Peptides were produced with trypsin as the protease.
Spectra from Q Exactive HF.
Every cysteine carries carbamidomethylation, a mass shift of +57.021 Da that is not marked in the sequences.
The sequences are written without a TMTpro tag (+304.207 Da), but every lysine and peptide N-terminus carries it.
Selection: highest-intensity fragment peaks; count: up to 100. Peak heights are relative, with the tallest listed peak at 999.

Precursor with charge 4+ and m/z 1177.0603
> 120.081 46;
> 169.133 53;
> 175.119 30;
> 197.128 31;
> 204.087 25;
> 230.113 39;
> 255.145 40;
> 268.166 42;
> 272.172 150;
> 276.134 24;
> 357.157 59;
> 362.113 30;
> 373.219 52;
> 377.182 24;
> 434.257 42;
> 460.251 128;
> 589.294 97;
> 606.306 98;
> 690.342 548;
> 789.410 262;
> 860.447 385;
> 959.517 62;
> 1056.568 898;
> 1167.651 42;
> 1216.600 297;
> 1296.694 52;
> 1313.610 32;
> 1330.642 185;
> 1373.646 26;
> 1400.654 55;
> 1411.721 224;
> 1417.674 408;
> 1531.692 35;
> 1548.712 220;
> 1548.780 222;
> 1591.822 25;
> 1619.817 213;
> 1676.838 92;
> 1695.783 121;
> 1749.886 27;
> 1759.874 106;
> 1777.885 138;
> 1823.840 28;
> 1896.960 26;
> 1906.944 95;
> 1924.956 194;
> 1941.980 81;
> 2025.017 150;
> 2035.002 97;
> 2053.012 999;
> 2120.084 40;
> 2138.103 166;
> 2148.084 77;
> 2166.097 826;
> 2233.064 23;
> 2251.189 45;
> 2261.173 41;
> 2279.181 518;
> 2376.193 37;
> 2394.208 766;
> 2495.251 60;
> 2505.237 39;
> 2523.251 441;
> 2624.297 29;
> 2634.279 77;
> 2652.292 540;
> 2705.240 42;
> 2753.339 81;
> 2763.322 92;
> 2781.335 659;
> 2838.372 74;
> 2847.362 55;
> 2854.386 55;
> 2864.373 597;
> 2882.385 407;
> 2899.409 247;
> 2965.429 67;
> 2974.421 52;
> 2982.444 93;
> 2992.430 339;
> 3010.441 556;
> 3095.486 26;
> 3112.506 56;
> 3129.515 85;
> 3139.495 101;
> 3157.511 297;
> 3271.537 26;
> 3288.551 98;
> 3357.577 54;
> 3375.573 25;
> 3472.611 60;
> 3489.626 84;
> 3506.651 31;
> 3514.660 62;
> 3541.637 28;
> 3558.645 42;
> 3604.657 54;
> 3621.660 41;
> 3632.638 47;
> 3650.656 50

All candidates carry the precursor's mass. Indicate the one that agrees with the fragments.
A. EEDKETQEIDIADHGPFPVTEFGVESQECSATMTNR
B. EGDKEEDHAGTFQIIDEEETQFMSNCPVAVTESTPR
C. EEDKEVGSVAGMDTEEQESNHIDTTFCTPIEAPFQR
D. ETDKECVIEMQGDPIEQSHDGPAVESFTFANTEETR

The answer is EGDKEEDHAGTFQIIDEEETQFMSNCPVAVTESTPR, option B.

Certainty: 99%
Peak identities:
* 2053.012 = b(13)
* 1056.568 = y(10)
* 2166.097 = b(14)
* 2394.208 = b(16)
* 2781.335 = b(19)
* 2864.373 = b(20)-H2O
* 3010.441 = b(21)
* 690.342 = y(6)
* 2652.292 = b(18)
* 2279.181 = b(15)
* 2523.251 = b(17)
* 1417.674 = y(13)
* 2882.385 = b(20)
* 860.447 = y(8)
* 2992.430 = b(21)-H2O
* 1216.600 = y(11)
* 3157.511 = b(22)
* 789.410 = y(7)
* 1411.721 = b(7)
* 1548.780 = b(8)
* 1548.712 = y(14)
* 1619.817 = b(9)
* 1924.956 = b(12)
* 1330.642 = y(12)
* 2138.103 = a(14)
* 272.172 = y(2)
* 2025.017 = a(13)
* 1777.885 = b(11)
* 460.251 = y(4)
* 1695.783 = y(15)
* 1759.874 = b(11)-H2O
* 3139.495 = b(22)-H2O
* 3288.551 = b(23)
* 606.306 = b(3)
* 589.294 = y(5)
* 2035.002 = b(13)-H2O
* 1906.944 = b(12)-H2O
* 2982.444 = a(21)
* 1676.838 = b(10)
* 2763.322 = b(19)-H2O
* 3129.515 = a(22)
* 3489.626 = b(25)
* 2753.339 = a(19)
* 2148.084 = b(14)-H2O
* 2634.279 = b(18)-H2O
* 959.517 = y(9)
* 3472.611 = b(25)-NH3
* 2495.251 = a(17)
* 357.157 = int. CPV
* 1400.654 = y(13)-NH3
* 2854.386 = a(20)
* 3357.577 = b(24)-H2O
* 169.133 = int. PV-CO
* 373.219 = y(3)
* 1296.694 = b(6)
* 3632.638 = b(26)-NH3
* 120.081 = imm F
* 2251.189 = a(15)
* 268.166 = int. PVA
* 434.257 = b(1)
* 1167.651 = b(5)
* 2261.173 = b(15)-H2O
* 255.145 = y(2)-NH3
* 230.113 = int. TQ
* 2505.237 = b(17)-H2O
* 2376.193 = b(16)-H2O
* 1531.692 = y(14)-NH3
* 1313.610 = y(12)-NH3
* 197.128 = int. PV
* 175.119 = y(1)
* 362.113 = int. SNC
* 2624.297 = a(18)
* 1823.840 = y(16)
* 1749.886 = a(11)
* 3271.537 = b(23)-NH3
* 1896.960 = a(12)
* 3375.573 = b(24)
* 1591.822 = a(9)
* 377.182 = int. TFQ
* 276.134 = int. FQ